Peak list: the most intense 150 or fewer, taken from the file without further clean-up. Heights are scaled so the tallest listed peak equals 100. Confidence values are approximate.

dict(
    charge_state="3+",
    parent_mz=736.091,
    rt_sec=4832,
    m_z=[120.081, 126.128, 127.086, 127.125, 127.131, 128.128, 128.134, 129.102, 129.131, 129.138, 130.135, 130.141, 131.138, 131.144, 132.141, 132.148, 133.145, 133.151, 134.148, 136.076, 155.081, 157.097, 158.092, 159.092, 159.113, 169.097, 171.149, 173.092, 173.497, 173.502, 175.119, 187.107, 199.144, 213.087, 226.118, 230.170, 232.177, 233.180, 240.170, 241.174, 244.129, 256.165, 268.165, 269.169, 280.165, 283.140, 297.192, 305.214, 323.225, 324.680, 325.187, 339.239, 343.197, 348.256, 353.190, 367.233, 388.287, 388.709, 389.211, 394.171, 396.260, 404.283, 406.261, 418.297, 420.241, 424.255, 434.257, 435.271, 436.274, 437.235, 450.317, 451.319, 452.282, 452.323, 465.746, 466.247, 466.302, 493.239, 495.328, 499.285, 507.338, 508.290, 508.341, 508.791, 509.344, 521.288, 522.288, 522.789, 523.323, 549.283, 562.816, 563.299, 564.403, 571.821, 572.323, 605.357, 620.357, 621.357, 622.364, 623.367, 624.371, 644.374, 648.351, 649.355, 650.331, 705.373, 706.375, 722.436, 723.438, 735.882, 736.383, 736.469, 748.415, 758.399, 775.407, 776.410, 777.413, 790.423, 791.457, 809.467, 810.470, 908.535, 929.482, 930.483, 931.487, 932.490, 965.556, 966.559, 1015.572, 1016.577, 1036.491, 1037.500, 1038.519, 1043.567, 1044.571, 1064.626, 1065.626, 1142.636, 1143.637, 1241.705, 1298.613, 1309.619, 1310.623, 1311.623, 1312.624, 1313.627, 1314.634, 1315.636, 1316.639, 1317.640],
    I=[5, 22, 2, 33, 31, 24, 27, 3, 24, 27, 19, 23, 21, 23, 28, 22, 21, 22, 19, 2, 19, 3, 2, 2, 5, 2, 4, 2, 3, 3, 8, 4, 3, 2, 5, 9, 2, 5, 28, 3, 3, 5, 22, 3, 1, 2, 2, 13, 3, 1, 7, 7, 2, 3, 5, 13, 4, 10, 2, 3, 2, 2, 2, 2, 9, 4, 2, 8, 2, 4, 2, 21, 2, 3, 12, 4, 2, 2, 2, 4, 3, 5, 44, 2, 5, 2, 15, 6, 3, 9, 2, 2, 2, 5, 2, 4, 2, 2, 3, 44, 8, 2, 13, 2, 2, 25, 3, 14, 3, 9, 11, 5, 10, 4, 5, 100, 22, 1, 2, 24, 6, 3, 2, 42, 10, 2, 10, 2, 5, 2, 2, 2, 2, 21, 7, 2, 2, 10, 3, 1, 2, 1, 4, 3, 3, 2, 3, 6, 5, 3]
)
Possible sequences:
#1 (tmtpro)-DEVGAPGIVVGVSVDGK(tmtpro), confident, 99%
PTMs: a TMTpro tag on the N-terminus and a TMTpro tag on K17
Cleavages seen: 15 of 16
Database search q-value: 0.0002
Protein: Serine beta-lactamase-like protein LACTB, mitochondrial (Lactb, D3ZFJ6)
Protein positions: 118-134
Measured neutral mass: 2205.251 Da
Peak assignments: 126.13 reporter ion, 127.09 int(PG-CO), 127.13 reporter ion, 127.13 reporter ion, 128.13 reporter ion, 128.13 reporter ion, 129.10 int(VG-CO), 129.13 reporter ion, 129.14 reporter ion, 130.14 reporter ion, 130.14 reporter ion, 131.14 reporter ion, 131.14 reporter ion, 132.14 reporter ion, 132.15 reporter ion, 133.15 reporter ion, 133.15 reporter ion, 134.15 reporter ion, 155.08 int(PG), 157.10 int(VG), 159.11 int(VS-CO), 169.10 int(AP), 171.15 int(VV-CO), 187.11 int(VS), 199.14 int(VV), 226.12 int(GAP), 244.13 int(GVS), 256.17 int(VVG), 268.17 int(PGI), 269.17 int(PGI) 13C, 283.14 int(GAPG), 305.21 cleaved tag, 325.19 int(VGAP), 343.20 int(VGVS), 367.23 int(PGIV), 420.24 b1, 451.32 y1, 452.32 y1 13C, 466.30 int(PGIVV), 508.34 y2, 509.34 y2 13C, 521.29 a2, 523.32 int(PGIVVG), 549.28 b2, 605.36 y3-H2O, 620.36 a3, 621.36 a3 13C, 623.37 y3, 624.37 y3 13C, 648.35 b3, 649.36 b3 13C, 705.37 b4, 706.38 b4 13C, 722.44 y4, 723.44 y4 13C, 748.42 a5, 758.40 b5-H2O, 776.41 b5, 777.41 b5 13C, 791.46 y5-H2O, 809.47 y5, 810.47 y5 13C, 908.54 y6, 930.48 b7, 931.49 b7 13C, 932.49 b7 13C2, 965.56 y7, 966.56 y7 13C, 1015.57 a8, 1016.58 a8 13C, 1043.57 b8, 1044.57 b8 13C, 1064.63 y8, 1065.63 y8 13C, 1142.64 b9, 1143.64 b9 13C, 1241.71 b10

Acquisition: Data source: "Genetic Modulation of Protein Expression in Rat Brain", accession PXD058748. Sampled organism(s): Rattus norvegicus. The peptides come from proteins digested with trypsin. Instrument: Orbitrap Fusion, HCD.